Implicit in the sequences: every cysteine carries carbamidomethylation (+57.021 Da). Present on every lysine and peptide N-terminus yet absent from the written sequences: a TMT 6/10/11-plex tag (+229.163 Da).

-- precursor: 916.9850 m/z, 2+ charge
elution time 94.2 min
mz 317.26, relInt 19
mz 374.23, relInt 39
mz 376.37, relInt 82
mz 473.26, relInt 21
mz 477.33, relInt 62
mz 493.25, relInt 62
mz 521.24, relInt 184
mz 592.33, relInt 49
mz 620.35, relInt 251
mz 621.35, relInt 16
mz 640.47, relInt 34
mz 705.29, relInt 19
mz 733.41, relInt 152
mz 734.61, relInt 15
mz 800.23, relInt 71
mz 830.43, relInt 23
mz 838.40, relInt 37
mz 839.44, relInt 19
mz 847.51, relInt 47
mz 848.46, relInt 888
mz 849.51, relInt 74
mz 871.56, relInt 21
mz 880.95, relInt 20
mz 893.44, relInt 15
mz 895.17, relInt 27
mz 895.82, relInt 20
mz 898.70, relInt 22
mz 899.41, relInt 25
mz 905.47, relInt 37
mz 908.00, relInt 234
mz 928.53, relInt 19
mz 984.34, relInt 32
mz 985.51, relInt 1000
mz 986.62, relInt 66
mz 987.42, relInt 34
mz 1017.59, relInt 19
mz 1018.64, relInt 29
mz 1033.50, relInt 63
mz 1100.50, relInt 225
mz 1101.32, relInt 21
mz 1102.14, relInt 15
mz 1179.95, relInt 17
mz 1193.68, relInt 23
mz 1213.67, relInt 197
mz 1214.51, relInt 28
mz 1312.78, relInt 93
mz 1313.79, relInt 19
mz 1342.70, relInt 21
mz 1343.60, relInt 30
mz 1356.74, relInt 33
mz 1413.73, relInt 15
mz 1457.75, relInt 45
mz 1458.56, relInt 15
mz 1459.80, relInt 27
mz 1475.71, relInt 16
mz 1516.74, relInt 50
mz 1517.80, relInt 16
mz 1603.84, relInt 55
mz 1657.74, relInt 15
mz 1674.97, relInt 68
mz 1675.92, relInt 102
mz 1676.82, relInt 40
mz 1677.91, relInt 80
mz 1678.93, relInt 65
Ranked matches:
1) SGFVIN[Deamidated]GQCYTK - 99%
Chemical formula: C76[13C]8H131N17[15N]2O24S
Theoretical neutral mass: 1831.9544 Da
Precursor error: +0.6 ppm
Explained intensity: 79%
Taxon: Paratrimastix pyriformis
Order not fixed by the main ion series: none
Interpreted peaks: {"y6": 985.51, "b6": 848.46, "b4": 620.35, "p-H2O^2+": 908.00, "y7": 1100.50, "y8": 1213.67, "b3": 521.24, "b5": 733.41, "y9": 1312.78, "y1": 376.37, "b6 isotope": 849.51, "y6 isotope": 986.62, "b8": 1033.50, "y2": 477.33, "y11": 1516.74, "a4": 592.33, "b11": 1457.75, "b2": 374.23, "b7": 905.47, "y3": 640.47, "b10": 1356.74, "y8 isotope": 1214.51, "y10": 1459.80, "b9": 1193.68, "b6-H2O": 830.43, "y7 isotope": 1101.32, "y5": 928.53, "y9 isotope": 1313.79, "y11 isotope": 1517.80, "b4 isotope": 621.35, "b11 isotope": 1458.56}

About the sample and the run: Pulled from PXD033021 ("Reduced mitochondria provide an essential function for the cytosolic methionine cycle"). This one is from Paratrimastix pyriformis. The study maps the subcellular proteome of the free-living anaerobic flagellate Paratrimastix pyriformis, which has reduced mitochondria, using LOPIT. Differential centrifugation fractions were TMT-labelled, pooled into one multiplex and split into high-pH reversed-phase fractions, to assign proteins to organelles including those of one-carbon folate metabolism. Experimental condition: material: cells; tmt channels: differential centrifugation subcellular fractions (LOPIT). The protein sample was treated with trypsin for digestion. The peptide ions were fragmented by CID; the mass spectrometer was Orbitrap Fusion. MS2 resolution: low (0.5 m/z tolerance).